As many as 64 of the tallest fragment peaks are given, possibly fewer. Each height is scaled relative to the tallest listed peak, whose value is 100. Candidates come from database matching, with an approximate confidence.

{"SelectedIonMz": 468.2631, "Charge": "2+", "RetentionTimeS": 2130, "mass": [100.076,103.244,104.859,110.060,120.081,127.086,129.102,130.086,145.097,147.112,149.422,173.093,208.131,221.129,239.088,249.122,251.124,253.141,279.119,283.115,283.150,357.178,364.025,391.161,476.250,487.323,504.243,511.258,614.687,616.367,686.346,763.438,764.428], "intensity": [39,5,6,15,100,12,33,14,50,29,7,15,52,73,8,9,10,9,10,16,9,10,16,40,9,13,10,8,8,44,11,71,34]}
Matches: {"ATFENLIK": 0.98}
Calculated mass: 934.5124 Da | Precursor mass error: -0.8 ppm | Matched intensity: 64% | Cleavages seen: 4 of 7 | Protein: Endolytic murein transglycosylase (mltG, Q18B90) | Precursor neutral mass: 934.512 Da
Interpreted peaks: 120.081: Imm-F; 129.102: y1-H2O; 130.086: y1-NH3; 145.097: a2; 147.112: y1; 173.093: b2; 221.129: int TF-CO; 249.122: int TF; 357.178: int ENL; 391.161: int FEN; 487.323: y4; 504.243: int FENL; 616.367: y5; 763.438: y6

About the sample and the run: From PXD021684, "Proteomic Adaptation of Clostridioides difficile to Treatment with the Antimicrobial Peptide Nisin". The sample under study is from Clostridioides difficile 630. Recorded for this sample: strain: 630Δerm; genotype: wild type; material: cells; medium: brain heart infusion; treatment: none (control, before nisin); time: 0 min; extract: membrane fraction; method: Q Exactive, top10 DDA. Peptides were produced with trypsin as the protease. Fragment ions were generated by HCD.